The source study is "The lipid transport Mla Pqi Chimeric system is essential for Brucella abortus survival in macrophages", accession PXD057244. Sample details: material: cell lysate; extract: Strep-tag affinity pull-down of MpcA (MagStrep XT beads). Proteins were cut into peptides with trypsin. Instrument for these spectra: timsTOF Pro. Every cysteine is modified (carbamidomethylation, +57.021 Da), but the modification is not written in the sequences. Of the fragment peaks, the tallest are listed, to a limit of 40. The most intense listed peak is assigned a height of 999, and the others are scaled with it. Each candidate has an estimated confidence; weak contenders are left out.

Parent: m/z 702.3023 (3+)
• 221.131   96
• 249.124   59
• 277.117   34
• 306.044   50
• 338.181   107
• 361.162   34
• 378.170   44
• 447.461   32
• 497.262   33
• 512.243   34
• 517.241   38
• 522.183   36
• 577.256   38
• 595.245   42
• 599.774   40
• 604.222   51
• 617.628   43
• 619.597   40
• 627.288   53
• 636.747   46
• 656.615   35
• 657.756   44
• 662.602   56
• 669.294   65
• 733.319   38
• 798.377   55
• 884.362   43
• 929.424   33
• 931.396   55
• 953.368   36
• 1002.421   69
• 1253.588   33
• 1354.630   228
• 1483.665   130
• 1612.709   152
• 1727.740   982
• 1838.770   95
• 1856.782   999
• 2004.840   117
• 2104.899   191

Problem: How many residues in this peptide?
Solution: A total of 17 residues.

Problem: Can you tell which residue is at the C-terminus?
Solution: R, that is, arginine.

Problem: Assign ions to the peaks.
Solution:
- 338.18: y2 +YR
- 512.24: y8++
- 1253.59: y10 +TE
- 627.29: y10++
- 1354.63: y11 +T
- 1483.67: y12 +E
- 1612.71: y13 +E
- 1727.74: y14 +D
- 1856.78: y15 +E
- 619.60: y15+++
- 1002.42: y16++ +F
- 249.12: b2 +TF
- 378.17: b3 +E
- 953.37: b8
- 884.36: b15++
- 669.29: y11-NH3++
- 733.32: y12-H2O++
- 1838.77: y15-H2O
- 604.22: b5-H2O
- 221.13: a2
- 2104.90: prec
- 277.12: int FE

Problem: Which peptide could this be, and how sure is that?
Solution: TFEDEETTEEAAREEYR
Assignment confidence: confident